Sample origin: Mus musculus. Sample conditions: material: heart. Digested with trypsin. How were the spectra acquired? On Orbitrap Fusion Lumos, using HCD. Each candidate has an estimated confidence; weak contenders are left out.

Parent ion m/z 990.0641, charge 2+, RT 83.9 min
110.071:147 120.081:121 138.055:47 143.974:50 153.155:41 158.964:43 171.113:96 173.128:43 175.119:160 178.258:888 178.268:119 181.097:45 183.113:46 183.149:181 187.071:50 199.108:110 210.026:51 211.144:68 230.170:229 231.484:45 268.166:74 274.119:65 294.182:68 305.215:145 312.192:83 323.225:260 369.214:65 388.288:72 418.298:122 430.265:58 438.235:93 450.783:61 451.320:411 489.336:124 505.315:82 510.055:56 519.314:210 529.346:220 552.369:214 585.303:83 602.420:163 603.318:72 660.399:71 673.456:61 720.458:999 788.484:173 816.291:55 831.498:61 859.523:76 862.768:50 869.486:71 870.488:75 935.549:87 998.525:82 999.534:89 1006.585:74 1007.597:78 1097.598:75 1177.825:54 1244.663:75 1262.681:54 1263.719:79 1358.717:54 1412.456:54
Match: TPIGSFLGSLASQPATK(+304.21)
Est. probability: 0.99
Molecular formula: C83[13C]7H148N20[15N]2O27; Calculated monoisotopic mass: 1978.1060 Da; Matched intensity: 39%; Bonds covered: 10 of 16; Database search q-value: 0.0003; Source protein: Acetyl-CoA acetyltransferase, mitochondrial (Acat1, Q8QZT1); Location: 47-63; Observed mass: 1978.114 Da; Order taken from the database: T1-P2, S5-F6, G8-L10, S12-Q13, P14-A15
Ion assignments:
720.46	y4
451.32	y1
552.37	y2
305.22	tag ion
120.08	immonium F
199.11	b2
171.11	a2
438.24	b5-18
935.55	y6
585.30	b6-18
312.19	b3
1263.72	y10
1007.60	y7 iso1
268.17	internal PIG
1006.59	y7
603.32	b6
294.18	b3-18
369.21	b4
831.50	y5-17
181.10	b2-18